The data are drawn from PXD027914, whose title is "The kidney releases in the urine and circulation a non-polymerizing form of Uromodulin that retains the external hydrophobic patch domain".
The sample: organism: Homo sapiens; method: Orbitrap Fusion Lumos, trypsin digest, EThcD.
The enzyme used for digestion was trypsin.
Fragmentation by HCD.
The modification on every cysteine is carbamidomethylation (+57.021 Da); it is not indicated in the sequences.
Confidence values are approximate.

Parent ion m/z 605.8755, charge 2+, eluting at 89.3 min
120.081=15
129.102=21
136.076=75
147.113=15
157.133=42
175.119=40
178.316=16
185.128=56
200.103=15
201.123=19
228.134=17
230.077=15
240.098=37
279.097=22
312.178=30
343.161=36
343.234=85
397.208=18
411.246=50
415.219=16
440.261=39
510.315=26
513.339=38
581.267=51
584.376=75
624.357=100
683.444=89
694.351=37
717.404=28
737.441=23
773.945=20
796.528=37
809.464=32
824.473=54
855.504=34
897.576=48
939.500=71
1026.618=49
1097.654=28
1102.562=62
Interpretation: LAETLVAGLPVK - 99%
Mods: none
Chemical formula: C56H99N13O16
Matched intensity: 40%
Cleavages seen: 9 of 11
Neutral mass: 1209.736 Da
Matched peaks: 147.113: y1, 343.234: y3, 513.339: y5, 584.376: y6, 683.444: y7, 796.528: y8, 897.576: y9, 1026.618: y10, 1097.654: y11, 185.128: b2, 415.219: b4, 129.102: y1-H2O, 397.208: b4-H2O, 157.133: a2, 228.134: internal VAG
Looks chimeric with: QQLNDIYDSLNVVHR (3+), giving 175.119: y1, 312.178: y2, 411.246: y3, 510.315: y4, 624.357: y5, 737.441: y6, 824.473: y7, 939.500: y8, 1102.562: y9